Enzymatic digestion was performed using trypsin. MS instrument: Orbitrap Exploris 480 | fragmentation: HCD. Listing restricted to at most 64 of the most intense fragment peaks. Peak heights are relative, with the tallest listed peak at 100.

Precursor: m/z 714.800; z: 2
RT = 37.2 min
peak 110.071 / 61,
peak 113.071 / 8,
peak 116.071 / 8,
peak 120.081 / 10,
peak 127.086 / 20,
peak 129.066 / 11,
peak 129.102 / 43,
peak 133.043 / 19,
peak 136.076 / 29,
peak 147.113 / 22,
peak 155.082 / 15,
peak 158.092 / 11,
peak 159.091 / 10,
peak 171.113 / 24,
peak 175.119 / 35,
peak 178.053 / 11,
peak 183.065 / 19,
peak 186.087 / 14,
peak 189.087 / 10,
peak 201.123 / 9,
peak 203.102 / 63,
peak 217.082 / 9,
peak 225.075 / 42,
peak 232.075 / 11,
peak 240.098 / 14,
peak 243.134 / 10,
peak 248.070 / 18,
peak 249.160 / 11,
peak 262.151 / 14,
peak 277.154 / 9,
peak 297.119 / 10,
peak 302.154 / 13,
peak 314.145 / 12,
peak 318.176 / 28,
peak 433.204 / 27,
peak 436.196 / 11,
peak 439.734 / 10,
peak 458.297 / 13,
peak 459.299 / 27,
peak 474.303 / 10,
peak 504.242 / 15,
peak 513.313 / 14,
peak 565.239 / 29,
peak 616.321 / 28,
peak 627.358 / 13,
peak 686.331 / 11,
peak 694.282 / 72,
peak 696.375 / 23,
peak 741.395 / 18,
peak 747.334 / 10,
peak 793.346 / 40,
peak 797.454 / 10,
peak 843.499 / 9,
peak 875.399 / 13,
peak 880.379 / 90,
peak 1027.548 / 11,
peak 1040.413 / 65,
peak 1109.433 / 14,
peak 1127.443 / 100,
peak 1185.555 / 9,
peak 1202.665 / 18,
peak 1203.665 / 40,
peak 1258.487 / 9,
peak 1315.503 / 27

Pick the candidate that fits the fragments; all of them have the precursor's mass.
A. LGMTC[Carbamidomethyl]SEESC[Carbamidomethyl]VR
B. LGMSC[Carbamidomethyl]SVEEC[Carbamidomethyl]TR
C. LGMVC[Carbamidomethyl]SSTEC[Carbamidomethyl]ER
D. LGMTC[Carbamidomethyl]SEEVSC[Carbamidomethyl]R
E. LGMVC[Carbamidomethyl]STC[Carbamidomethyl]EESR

B, that is, LGMSC[Carbamidomethyl]SVEEC[Carbamidomethyl]TR. For the b and y ions, the match counts are 6 for A, 12 for B, 7 for C, 6 for D and 7 for E.

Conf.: confident
Fragment ions: y1 (175.119) | y3 (436.196) | y4 (565.239) | y5 (694.282) | y6 (793.346) | y7 (880.379) | y8 (1040.413) | y9 (1127.443) | y10 (1258.487) | y11 (1315.503) | b2 (171.113) | b3 (302.154) | y1-NH3 (158.092) | y9-H2O (1109.433) | immonium C(cam) (133.043)